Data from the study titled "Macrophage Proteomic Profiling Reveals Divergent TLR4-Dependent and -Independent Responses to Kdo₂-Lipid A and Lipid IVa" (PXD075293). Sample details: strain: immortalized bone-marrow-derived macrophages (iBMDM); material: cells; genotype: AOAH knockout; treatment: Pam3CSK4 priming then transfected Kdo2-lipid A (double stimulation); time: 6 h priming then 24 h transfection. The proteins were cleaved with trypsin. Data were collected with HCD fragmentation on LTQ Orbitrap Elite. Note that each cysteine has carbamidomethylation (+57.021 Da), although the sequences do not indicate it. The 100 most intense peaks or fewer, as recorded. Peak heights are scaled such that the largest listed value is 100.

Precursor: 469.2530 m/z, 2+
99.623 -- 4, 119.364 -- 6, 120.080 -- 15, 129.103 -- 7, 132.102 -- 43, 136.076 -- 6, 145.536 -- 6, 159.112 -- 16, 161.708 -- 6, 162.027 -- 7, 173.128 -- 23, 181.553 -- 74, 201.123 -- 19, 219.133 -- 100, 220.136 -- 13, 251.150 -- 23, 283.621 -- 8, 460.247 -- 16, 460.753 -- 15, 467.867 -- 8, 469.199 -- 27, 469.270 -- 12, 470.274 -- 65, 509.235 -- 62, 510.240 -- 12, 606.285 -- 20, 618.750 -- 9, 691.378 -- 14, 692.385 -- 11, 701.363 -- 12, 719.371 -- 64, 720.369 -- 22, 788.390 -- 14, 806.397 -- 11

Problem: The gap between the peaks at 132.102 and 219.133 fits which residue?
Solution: The gap equals 87.031 and corresponds to serine (S), which has a residue mass of 87.032.

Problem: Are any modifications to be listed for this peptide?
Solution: No, nothing to report.

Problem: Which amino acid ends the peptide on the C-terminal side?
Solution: Leucine or isoleucine, L/I.

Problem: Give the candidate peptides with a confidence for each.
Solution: HLEEPLSL, probability 0.99

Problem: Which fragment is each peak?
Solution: 132.102 [y1], 219.133 [y2], 251.150 [b2], 509.235 [b4], 606.285 [b5], 719.371 [b6], 806.397 [b7], 201.123 [y2-H2O], 701.363 [b6-H2O], 788.390 [b7-H2O], 691.378 [a6], 460.247 [precursor-H2O 2+], 220.136 [y2 M+1], 460.753 [precursor-H2O 2+ M+1], 510.240 [b4 M+1], 692.385 [a6 M+1], 720.369 [b6 M+1]